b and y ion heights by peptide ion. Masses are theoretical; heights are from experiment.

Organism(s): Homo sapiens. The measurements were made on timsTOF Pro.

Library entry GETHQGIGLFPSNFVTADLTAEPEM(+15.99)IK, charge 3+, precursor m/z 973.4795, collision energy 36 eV
407.232 782 y3
467.731 833 y8 2+
536.275 391 y4
617.305 475 y11 2+
633.328 350 y5
667.829 483 y12 2+
669.826 541 b13 2+
723.342 658 b7
743.360 633 b14 2+
762.370 958 y6
792.894 316 b15 2+
833.407 699 y7
843.418 366 b16 2+
878.936 999 b17 2+
893.448 791 b9
934.455 691 y8
936.450 366 b18 2+
939.961 849 y17 2+
992.992 858 b19 2+
1013.496 724 y18 2+
1040.516 749 b10
1043.516 616 b20 2+
1047.539 583 y9
1070.038 366 y19 2+
1079.034 841 b21 2+
1143.556 483 b22 2+
1224.601 849 b12
1233.603 191 y11
1330.121 658 b25 2+
1334.651 375 y12
1338.644 699 b13

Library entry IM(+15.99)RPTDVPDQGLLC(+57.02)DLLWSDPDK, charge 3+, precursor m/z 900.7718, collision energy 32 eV
359.193 951 y3
365.681 559 b6 2+
415.215 494 b7 2+
417.228 494 b3
463.742 548 b8 2+
474.219 279 y4
521.255 999 b9 2+
561.251 322 y5
585.285 892 b10 2+
613.795 736 b11 2+
615.328 569 b5
624.782 817 y10 2+
670.337 48 b12 2+
681.324 730 y11 2+
726.879 188 b13 2+
730.355 269 b6
737.866 424 y12 2+
747.331 849 y6
766.377 381 y13 2+
806.895 274 b14 2+
829.424 677 b7
830.406 48 y14 2+
860.415 263 y7
864.408 494 b15 2+
920.950 575 b16 2+
926.476 188 b8
936.446 596 y16 2+
973.499 392 y8
977.492 398 b17 2+
985.980 311 y17 2+
1041.503 210 b9
1070.532 516 b18 2+
1088.526 398 y9
1114.048 349 b19 2+
1142.544 59 y20 2+
1169.562 263 b10
1171.561 124 b20 2+
1220.088 542 b21 2+
1248.557 489 y10
1339.667 301 b12
1361.641 559 y11
1531.746 48 y13

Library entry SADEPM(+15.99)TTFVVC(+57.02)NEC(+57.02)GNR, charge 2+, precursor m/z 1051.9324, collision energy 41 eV
403.146 310 b4
635.257 316 y5
748.282 379 b7
749.299 329 y6
849.329 999 b8
909.330 304 y7
1008.399 62 y8
1095.466 465 b10
1107.467 453 y9
1254.535 354 y10